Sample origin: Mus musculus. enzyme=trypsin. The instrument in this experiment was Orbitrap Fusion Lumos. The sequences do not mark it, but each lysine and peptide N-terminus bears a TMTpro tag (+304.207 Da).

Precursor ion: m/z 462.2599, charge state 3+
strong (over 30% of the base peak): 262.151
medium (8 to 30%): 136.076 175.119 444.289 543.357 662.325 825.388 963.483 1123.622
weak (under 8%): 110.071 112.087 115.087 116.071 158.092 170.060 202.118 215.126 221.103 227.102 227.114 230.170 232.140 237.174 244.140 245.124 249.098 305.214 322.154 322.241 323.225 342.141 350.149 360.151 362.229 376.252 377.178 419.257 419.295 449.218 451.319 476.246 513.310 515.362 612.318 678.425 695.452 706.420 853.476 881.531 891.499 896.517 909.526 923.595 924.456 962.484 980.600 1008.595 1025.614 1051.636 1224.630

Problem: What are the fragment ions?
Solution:
- 112.087: imm(R-NH3)
- 136.076: imm(Y)
- 158.092: y1-NH3+
- 175.119: y1+
- 244.140: y2-H2O+
- 245.124: y2-NH3+
- 262.151: y2+
- 305.214: intact tag
- 322.154: int YW-CO
- 350.149: int YW
- 360.151: y3-NH3+
- 362.229: b3++
- 377.178: y3+
- 449.218: int VYW
- 476.246: y4+
- 543.357: b2-NH3+
- 662.325: y5+
- 695.452: a3+
- 706.420: b3-NH3+
- 825.388: y6+
- 881.531: a4+
- 909.526: b4+
- 924.456: y7+
- 980.600: a5+
- 1008.595: b5+
- 1123.622: b6+

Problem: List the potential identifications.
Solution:
- RVYWVDSR | high

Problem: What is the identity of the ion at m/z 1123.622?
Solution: At m/z 1123.622: b6+, corresponding to the first 6 residues (RVYWVD), charge 1+.